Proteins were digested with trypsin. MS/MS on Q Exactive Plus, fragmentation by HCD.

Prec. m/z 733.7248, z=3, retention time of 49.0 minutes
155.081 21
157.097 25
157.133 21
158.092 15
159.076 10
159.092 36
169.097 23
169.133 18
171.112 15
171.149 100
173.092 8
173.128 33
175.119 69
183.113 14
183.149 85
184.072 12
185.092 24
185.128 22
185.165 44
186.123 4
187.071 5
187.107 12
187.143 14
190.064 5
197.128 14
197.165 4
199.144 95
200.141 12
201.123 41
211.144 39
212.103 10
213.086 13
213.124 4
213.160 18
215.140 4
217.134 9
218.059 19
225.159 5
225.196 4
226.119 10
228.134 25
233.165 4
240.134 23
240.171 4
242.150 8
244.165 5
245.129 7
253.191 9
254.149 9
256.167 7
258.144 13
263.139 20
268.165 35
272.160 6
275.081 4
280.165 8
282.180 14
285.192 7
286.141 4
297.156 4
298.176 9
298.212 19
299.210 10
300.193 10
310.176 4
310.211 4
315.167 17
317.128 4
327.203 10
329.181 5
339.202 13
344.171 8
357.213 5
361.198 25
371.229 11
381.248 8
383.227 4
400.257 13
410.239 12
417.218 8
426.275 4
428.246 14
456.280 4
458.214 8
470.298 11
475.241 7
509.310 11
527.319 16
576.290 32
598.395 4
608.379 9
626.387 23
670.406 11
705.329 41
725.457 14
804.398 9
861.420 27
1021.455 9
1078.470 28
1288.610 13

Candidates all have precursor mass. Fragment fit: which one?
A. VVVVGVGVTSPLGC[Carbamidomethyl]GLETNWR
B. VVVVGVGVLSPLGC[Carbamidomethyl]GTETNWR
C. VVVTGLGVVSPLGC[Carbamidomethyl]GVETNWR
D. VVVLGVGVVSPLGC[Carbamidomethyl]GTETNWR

Result: C, VVVTGLGVVSPLGC[Carbamidomethyl]GVETNWR. Ion matches (b and y): 7 for A, 7 for B, 15 for C and 7 for D.

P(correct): 99%
Fragment ions: a(2) = 171.149 | b(2) = 199.144 | y(1) = 175.119 | y(5) = 705.329 | W immonium = 159.092 | int(PLG) = 268.165 | y(4) = 576.290 | y(9) = 1078.470 | y(7) = 861.420 | int(GLG) = 228.134 | y(2) = 361.198 | b(7) = 626.387 | int(VTG-H2O) = 240.134 | b(3) = 298.212 | y(1)-NH3 = 158.092 | int(VVT-H2O) = 282.180 | b(8) = 725.457 | y(11) = 1288.610 | int(VTG) = 258.144 | int(VTGL) = 371.229 | int(VVT) = 300.193 | int(GLGV) = 327.203 | int(TGL-H2O) = 254.149 | y(8) = 1021.455 | int(SPL) = 298.176 | b(7)-H2O = 608.379 | y(6) = 804.398 | y(3)-NH3 = 458.214 | b(4)-H2O = 381.248 | y(2)-NH3 = 344.171 | int(SPL-H2O) = 280.165 | y(3) = 475.241 | int(GVV) = 256.167 | int(TGL) = 272.160 | int(TGLG) = 329.181 | int(VVTG) = 357.213 | int(C[Carbamidomethyl]GV) = 317.128 | b(5) = 456.280 | int(GVE) = 286.141 | int(GC[Carbamidomethyl]G) = 275.081 | int(VVSP) = 383.227 | a(7) = 598.395